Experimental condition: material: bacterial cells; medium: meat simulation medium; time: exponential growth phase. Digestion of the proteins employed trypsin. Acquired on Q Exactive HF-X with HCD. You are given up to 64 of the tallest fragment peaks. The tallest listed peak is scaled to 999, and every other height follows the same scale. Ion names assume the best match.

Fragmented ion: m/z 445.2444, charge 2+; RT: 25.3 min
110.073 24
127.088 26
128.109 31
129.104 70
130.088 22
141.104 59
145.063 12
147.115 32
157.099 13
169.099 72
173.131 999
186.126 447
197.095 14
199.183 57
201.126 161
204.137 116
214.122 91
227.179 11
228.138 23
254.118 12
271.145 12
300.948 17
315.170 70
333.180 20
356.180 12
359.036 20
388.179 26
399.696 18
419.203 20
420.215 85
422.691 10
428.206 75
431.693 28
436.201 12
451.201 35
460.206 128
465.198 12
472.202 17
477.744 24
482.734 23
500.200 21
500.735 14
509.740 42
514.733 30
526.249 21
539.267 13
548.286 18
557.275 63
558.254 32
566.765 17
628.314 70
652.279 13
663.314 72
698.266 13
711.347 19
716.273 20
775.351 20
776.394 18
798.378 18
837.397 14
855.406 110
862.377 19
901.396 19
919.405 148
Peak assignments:
130.088,y1-NH3
147.115,y1
199.183,a2
227.179,b2
315.170,y3-H2O
333.180,y3
420.215,y4
Suggested sequence: ILDQSADK
Confidence: about even
Close rivals: none
Neutral mass: 888.474 Da